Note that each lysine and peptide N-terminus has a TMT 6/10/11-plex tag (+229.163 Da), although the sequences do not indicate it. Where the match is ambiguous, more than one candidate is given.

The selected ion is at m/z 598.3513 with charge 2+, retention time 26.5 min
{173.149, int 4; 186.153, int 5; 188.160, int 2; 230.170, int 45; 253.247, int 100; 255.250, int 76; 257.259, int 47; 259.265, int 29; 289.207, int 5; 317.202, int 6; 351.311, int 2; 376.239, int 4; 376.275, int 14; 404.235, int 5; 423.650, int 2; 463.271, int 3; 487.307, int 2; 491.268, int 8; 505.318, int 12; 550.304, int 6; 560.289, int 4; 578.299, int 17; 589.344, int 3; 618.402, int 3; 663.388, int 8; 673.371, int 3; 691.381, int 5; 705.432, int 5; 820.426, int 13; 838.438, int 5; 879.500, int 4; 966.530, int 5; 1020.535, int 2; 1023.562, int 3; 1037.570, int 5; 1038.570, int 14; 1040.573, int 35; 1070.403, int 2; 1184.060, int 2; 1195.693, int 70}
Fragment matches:
376.275,y(1) +K
505.318,y(2) +E
618.402,y(3) +I
705.432,y(4) +S
879.500,y(6) +SS
317.202,b(1) +S
404.235,b(2) +S
491.268,b(3) +S
578.299,b(4) +S
691.381,b(5) +I
820.426,b(6) +E
487.307,y(2)-H2O
560.289,b(4)-H2O
673.371,b(5)-H2O
289.207,a(1)
376.239,a(2)
463.271,a(3)
550.304,a(4)
663.388,a(5)
589.344,precursor-H2O 2+
1195.693,precursor
230.170,whole tag
Potential peptides:
  SSSSIEK (confident)
Modified residues: only the fixed ones
Formula: C45[13C]8H92N10[15N]2O18
Calculated monoisotopic mass: 1194.6862 Da
Mass error: +1.6 ppm
Explained intensity: 42%
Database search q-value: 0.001

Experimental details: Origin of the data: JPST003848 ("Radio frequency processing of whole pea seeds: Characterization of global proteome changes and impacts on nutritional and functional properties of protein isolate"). Taxonomy: Lathyrus oleraceus subsp. oleraceus. Sample details: material: seed protein isolate. Proteolytic enzyme: trypsin. Acquisition was done on Q Exactive.